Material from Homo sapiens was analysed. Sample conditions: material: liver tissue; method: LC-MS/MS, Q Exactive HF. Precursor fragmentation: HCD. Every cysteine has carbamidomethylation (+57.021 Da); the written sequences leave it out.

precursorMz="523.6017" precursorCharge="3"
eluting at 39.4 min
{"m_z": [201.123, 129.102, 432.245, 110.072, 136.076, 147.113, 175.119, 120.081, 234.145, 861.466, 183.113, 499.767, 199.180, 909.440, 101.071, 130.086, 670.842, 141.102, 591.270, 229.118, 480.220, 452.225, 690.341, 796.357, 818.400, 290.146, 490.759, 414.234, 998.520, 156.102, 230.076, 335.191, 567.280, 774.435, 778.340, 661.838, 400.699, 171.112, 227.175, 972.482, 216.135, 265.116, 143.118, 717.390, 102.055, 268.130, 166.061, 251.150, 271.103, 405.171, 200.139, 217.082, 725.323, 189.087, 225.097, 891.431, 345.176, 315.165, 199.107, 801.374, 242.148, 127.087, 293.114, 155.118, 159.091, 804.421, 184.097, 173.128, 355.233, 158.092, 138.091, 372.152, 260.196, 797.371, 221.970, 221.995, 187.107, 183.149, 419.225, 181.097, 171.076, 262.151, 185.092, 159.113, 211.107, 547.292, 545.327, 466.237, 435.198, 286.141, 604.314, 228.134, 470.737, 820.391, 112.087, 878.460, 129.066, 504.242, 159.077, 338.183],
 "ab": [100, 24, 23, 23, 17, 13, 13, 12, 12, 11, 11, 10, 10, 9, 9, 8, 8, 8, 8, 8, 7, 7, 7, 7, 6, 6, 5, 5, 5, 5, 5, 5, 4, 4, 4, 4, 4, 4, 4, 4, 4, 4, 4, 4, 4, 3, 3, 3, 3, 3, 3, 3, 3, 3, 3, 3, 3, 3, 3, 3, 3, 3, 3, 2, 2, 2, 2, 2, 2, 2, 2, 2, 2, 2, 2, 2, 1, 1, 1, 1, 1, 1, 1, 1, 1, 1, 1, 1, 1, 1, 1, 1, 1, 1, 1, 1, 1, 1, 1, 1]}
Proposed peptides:
#1 DLGGDIHSGTALPTSK, 99%
Error: -0.6 ppm | Intensity explained: 55% | Bond coverage: 10 of 15 | Organism: Homo sapiens | Measured neutral mass: 1567.783 Da | Order not fixed by the main ion series: D1-L2, G4-I6, G9-A11
Peak labels: 110.07 H immonium | 129.10 y1-H2O | 130.09 y1-NH3 | 143.12 internal-LG-CO | 147.11 y1 | 159.08 internal-GT | 171.08 internal-TS-H2O | 171.11 internal-LG | 181.10 internal-PT-H2O | 189.09 internal-TS | 199.11 internal-PT | 201.12 a2 | 211.11 b2-H2O | 216.14 y2-H2O | 225.10 internal-HS | 228.13 internal-LGG | 229.12 b2 | 230.08 internal-GGD | 234.15 y2 | 251.15 internal-IH | 268.13 b3-H2O | 286.14 b3 | 335.19 y3 | 338.18 internal-IHS | 414.23 y4-H2O | 432.25 y4 | 490.76 y10-H2O++ | 499.77 y10++ | 545.33 y5 | 661.84 y14-H2O++ | 670.84 y14++ | 774.44 y8 | 861.47 y9 | 998.52 y10